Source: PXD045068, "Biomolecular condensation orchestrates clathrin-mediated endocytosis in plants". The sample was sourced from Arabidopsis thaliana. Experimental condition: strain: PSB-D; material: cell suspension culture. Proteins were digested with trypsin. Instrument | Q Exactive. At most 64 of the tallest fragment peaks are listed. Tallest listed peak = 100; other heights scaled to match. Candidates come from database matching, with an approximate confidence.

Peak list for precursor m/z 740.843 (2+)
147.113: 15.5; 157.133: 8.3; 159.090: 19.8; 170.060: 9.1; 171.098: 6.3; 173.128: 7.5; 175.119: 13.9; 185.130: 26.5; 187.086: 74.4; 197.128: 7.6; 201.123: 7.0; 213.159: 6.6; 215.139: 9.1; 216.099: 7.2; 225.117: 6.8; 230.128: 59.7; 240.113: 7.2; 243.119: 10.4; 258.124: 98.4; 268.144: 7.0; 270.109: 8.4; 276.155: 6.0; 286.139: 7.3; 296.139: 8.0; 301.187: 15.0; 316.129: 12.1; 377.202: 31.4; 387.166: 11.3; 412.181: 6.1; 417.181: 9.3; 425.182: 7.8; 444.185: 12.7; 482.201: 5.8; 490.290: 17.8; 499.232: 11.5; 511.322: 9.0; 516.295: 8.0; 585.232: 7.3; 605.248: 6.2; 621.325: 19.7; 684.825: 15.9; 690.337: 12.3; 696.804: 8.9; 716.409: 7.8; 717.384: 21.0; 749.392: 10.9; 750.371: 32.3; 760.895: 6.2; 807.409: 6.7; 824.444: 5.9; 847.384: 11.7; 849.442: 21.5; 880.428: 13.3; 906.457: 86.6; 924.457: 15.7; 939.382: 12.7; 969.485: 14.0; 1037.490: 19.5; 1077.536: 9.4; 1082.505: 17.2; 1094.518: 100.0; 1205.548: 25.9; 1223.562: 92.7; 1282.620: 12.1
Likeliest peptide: AWEGMGVEMITEK 0.99
Modified residues: none; Theoretical neutral mass: 1479.6738 Da; Backbone bonds with an ion: 11 of 12; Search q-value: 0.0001; Order not shown by the fragments: A1-W2
Annotation: 147.113 y1; 276.155 y2; 377.202 y3; 490.290 y4; 621.325 y5; 750.371 y6; 849.442 y7; 906.457 y8; 1037.490 y9; 1094.518 y10; 1223.562 y11; 258.124 b2; 387.166 b3; 444.185 b4; 696.804 y12-NH3++; 240.113 b2-H2O; 230.128 a2; 197.128 int IT-H2O; 215.139 int IT; 286.139 int GVE; 316.129 int WE; 417.181 int MGVE; 159.090 immonium W